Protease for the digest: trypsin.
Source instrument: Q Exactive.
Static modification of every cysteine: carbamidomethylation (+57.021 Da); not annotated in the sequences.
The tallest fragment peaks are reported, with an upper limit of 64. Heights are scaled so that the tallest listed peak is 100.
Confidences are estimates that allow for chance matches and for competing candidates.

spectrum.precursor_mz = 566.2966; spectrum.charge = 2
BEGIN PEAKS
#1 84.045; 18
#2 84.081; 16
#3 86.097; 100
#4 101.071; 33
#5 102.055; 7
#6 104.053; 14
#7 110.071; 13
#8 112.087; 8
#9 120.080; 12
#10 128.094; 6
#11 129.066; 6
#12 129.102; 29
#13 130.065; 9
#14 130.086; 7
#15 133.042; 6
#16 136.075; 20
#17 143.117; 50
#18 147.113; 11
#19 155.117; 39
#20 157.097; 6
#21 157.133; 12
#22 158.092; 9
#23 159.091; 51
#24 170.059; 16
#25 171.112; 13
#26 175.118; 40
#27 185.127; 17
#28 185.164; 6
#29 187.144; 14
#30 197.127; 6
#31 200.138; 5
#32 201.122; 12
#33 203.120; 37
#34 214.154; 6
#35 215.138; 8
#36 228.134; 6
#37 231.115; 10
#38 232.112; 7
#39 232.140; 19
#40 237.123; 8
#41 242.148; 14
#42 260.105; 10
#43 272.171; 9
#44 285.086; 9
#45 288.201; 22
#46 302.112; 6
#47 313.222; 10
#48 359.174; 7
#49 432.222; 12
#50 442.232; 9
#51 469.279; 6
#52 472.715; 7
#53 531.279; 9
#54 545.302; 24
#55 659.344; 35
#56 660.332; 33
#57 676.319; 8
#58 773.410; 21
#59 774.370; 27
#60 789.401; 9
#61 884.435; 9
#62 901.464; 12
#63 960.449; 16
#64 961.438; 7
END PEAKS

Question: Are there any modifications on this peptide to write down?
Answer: No, there is none to report.

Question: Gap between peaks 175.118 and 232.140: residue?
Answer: gap=57.022; residue=glycine (G); residue mass=57.021

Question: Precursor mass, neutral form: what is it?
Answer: The expression (m/z − 1.00728) × 2 evaluates to 1130.579 Da.

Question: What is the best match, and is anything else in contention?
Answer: VMQIDLAEGR [0.90]

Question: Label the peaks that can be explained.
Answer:
175.118	y(1)
232.140	y(2)
432.222	y(4)
545.302	y(5)
660.332	y(6)
773.410	y(7)
901.464	y(8)
231.115	b(2)
359.174	b(3)
158.092	y(1)-NH3
884.435	y(8)-NH3
442.232	y(8)-H2O++
203.120	a(2)
84.045	imm. E-H2O
86.097	imm. L/I
101.071	imm. Q
102.055	imm. E
104.053	imm. M
112.087	imm. R-NH3